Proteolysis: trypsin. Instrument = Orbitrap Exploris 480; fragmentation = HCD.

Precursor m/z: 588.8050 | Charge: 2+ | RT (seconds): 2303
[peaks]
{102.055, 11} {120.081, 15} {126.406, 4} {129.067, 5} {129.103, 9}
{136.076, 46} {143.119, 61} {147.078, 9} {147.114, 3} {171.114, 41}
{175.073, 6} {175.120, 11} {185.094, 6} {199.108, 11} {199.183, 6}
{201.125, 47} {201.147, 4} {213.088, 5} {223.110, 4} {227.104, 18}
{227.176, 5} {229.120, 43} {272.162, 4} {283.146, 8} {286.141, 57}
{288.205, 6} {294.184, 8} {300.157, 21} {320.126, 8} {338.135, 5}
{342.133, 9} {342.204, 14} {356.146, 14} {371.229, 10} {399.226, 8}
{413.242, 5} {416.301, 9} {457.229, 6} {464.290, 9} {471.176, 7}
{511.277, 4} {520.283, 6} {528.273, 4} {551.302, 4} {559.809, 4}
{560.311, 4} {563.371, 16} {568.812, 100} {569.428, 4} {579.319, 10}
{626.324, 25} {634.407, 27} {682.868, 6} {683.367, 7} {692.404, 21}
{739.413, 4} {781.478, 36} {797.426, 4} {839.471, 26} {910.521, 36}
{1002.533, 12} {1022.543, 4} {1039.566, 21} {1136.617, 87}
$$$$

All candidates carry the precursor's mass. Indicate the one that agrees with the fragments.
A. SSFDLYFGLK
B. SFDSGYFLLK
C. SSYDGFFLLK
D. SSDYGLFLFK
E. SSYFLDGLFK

(E)

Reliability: very high
Peak annotations:
147.114	y1
294.184	y2
464.290	y4
579.319	y5
692.404	y6
839.471	y7
1002.533	y8
175.073	b2
338.135	b3
129.103	y1-H2O
320.126	b3-H2O
147.078	a2
120.081	immonium F
136.076	immonium Y
Apparently also in the isolation window: VADLLDPEEFAFKLR (3+, m/z 588.32): b2 171.114, y1 175.120, b3 286.141, y2 288.205, b4 399.226, y3 416.301, y4 563.371, y5 634.407, y6 781.478, y7 910.521, y8 1039.566, y9 1136.617